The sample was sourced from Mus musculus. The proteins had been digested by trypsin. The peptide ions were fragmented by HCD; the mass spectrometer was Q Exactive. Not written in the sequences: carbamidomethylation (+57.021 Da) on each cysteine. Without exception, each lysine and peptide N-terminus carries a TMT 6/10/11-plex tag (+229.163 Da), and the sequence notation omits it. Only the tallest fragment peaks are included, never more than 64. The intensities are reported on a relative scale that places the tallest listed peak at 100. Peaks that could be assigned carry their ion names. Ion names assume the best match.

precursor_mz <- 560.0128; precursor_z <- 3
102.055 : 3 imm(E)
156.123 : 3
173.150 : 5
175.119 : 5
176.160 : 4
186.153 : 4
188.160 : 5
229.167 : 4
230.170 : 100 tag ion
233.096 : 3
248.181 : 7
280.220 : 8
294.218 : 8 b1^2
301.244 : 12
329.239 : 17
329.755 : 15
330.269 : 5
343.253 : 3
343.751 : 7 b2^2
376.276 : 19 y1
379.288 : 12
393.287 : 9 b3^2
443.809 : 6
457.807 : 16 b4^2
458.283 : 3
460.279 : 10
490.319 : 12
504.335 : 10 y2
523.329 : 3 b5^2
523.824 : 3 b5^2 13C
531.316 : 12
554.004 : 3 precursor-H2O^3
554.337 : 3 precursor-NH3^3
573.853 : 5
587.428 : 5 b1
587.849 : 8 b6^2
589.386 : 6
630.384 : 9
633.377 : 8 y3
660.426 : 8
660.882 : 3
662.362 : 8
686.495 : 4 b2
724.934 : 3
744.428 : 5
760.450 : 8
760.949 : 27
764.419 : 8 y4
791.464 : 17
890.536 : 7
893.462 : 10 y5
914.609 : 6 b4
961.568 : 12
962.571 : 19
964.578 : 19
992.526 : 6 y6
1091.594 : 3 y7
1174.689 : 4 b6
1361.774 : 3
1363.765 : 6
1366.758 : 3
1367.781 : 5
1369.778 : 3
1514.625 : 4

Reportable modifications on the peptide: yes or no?
No modification to report.

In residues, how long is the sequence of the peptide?
It has 8 residues.

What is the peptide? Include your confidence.
* KVVEMEQK - 99%

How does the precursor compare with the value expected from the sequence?
Expected m/z 560.0107; deviation +3.7 ppm.

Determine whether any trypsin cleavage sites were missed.
The number of missed sites is 1: after K1.

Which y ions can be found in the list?
y1, y2, y3, y4, y5, y6 and y7.